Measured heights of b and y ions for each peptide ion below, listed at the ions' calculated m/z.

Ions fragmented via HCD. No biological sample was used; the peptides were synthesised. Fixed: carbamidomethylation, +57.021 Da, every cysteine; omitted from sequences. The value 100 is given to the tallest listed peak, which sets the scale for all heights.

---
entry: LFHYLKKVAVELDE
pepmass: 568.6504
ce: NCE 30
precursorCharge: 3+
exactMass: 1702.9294
peak_mz: [148.060,261.160,263.087,376.171,398.219,465.782,515.316,550.834,561.282,600.369,664.890,674.366,721.432,722.396,778.945,1029.624,1100.661]
I: [100,8,71,4,50,3,5,9,14,20,45,13,27,24,41,3,3]
label: ["y1","b2","y2","y3","b3","b7²⁺","b8²⁺","b9²⁺","b4","b10²⁺","b11²⁺","b5","b12²⁺","y12²⁺","b13²⁺","b8","b9"]

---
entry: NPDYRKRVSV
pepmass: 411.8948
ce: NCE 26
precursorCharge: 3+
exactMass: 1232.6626
peak_mz: [118.086,205.118,454.277,460.288,511.791,560.317]
I: [3,2,37,1,23,100]
label: ["y1","y2","y7²⁺","y4","y8²⁺","y9²⁺"]

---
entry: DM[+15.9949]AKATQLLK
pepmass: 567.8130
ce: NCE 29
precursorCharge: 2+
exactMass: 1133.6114
peak_mz: [147.113,260.197,263.070,334.107,373.281,381.676,401.263,436.782,438.218,462.202,501.340,510.300,533.239,602.387,634.286,673.424,762.345,801.519,872.556,875.429,988.513]
I: [92,60,78,34,11,20,18,34,27,5,4,100,10,29,4,97,48,54,86,54,29]
label: ["y1","y2","b2","b3","y3","b7²⁺","y7²⁺","y8²⁺","b8²⁺","b4","y4","y9²⁺","b5","y5","b6","y6","b7","y7","y8","b8","b9"]

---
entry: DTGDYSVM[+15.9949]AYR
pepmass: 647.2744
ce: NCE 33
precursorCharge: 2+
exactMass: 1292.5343
peak_mz: [175.119,217.082,274.103,328.165,338.182,371.681,389.130,409.219,453.213,552.194,556.255,639.226,655.323,742.355,905.419,1020.445,1077.467]
I: [27,67,26,4,19,1,39,36,6,6,54,3,45,100,54,18,49]
label: ["y1","b2","b3","y5²⁺","y2","y6²⁺","b4","y3","y7²⁺","b5","y4","b6","y5","y6","y7","y8","y9"]

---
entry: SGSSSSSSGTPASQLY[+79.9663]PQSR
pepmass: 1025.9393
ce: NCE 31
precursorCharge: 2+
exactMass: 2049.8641
peak_mz: [175.119,262.151,487.262,613.782,730.292,825.322,843.376,993.412,1058.467,1129.504,1226.557,1327.604,1384.626,1471.658,1558.690]
I: [3,4,87,7,28,9,15,3,24,7,100,4,15,6,7]
label: ["y1","y2","y4","y10²⁺","y5","b10","y6","b12","y8","y9","y10","y11","y12","y13","y14"]

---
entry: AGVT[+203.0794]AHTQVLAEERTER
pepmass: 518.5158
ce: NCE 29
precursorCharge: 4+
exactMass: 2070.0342
peak_mz: [129.066,175.119,228.134,281.159,345.680,405.209,445.720,490.255,502.262,513.934,551.796,561.310,615.826,648.332,666.349,667.340,691.352,734.879,770.397]
I: [4,17,16,5,27,1,4,34,6,15,5,2,19,2,77,20,1,100,56]
label: ["b2","y1","b3","y4²⁺","y5²⁺","y3","y7²⁺","y12³⁺","y8²⁺","y13³⁺","y9²⁺","y4","y10²⁺","y15³⁺","y11²⁺","y16³⁺","b12²⁺","y12²⁺","y13²⁺"]

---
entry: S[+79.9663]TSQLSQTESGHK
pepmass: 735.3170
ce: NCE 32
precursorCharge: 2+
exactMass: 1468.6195
peak_mz: [147.113,269.053,284.172,341.193,356.085,428.225,437.207,484.144,493.749,557.268,557.778,597.228,601.294,651.818,658.315,786.374,873.406,986.490,1114.549,1201.581]
I: [8,10,8,9,2,22,2,5,2,12,7,4,11,2,28,18,100,51,15,4]
label: ["y1","b2","y2","y3","b3","y4","y8²⁺","b4","y9²⁺","y5","y10²⁺","b5","y11²⁺","y12²⁺","y6","y7","y8","y9","y10","y11"]

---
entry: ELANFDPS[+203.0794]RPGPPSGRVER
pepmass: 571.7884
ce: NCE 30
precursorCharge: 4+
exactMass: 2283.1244
peak_mz: [175.119,243.134,314.171,449.249,526.286,532.281,570.624,619.646,657.661,681.340,690.309,797.918]
I: [14,21,3,2,11,100,26,27,32,69,2,12]
label: ["y1","b2","b3","y8²⁺","y10²⁺","y13³⁺","y14³⁺","y15³⁺","y16³⁺","y17³⁺","b6","y13²⁺"]

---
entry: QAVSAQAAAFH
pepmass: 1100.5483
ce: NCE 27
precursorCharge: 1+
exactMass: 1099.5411
peak_mz: [156.077,200.103,299.171,303.145,374.182,386.203,445.219,457.241,516.257,585.299,644.315,656.336,715.352,727.373,798.410,802.384,901.453,945.479]
I: [58,15,15,50,66,14,83,32,81,23,34,34,37,68,100,65,26,80]
label: ["y1","b2","b3","y2","y3","b4","y4","b5","y5","b6","y6","b7","y7","b8","b9","y8","y9","b10"]